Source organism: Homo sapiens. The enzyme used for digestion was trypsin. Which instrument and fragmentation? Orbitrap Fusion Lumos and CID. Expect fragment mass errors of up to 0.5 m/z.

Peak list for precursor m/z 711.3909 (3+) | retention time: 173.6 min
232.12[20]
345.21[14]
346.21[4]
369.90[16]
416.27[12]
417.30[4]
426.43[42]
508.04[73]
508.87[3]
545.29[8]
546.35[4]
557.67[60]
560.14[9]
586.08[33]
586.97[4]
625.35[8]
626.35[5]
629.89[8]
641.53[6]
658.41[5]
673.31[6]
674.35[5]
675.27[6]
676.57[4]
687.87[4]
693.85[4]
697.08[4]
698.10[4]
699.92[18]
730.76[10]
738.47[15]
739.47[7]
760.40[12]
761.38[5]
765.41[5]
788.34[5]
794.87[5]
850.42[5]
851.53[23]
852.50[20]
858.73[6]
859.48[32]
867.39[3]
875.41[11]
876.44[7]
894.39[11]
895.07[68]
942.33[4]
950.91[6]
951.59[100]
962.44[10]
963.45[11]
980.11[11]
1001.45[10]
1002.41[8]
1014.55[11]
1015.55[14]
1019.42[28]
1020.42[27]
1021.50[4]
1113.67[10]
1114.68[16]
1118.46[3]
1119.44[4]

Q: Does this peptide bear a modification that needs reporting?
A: Yes, the peptide bears a TMT 6/10/11-plex tag on the N-terminus.

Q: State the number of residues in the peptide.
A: It contains 18 residues.

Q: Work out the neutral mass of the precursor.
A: The m/z less the proton mass (1.00728), all multiplied by 3, is 2131.151 Da.

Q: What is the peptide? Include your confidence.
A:
- [TMT6plex]-APNILLYVGSDSQEALGR, 0.99

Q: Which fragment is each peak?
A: 232.12: y2 +GR, 345.21: y3 +L, 416.27: y4 +A, 545.29: y5 +E, 673.31: y6 +Q, 760.40: y7 +S, 875.41: y8 +D, 962.44: y9 +S, 1019.42: y10 +G, 1118.46: y11 +V, 560.14: y11++, 641.53: y12++ +Y, 625.35: b4, 738.47: b5 +L, 369.90: b5++, 851.53: b6 +L, 426.43: b6++, 1014.55: b7 +Y, 508.04: b7++, 1113.67: b8 +V, 586.08: b9++ +G, 730.76: b12++ +SDS, 894.39: b15++ +QEA, 950.91: b16++ +L, 1001.45: y10-H2O, 417.30: y4 13C, 546.35: y5 13C, 739.47: b5 13C, 761.38: y7 13C, 876.44: y8 13C

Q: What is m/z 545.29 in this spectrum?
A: m/z 545.29: y5, the last 5 residues (EALGR), charge 1+.

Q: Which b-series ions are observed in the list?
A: b4, b5, b6, b7, b8, b9, b12, b15 and b16.

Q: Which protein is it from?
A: Biotin--protein ligase (HLCS, P50747), residues 161 to 178.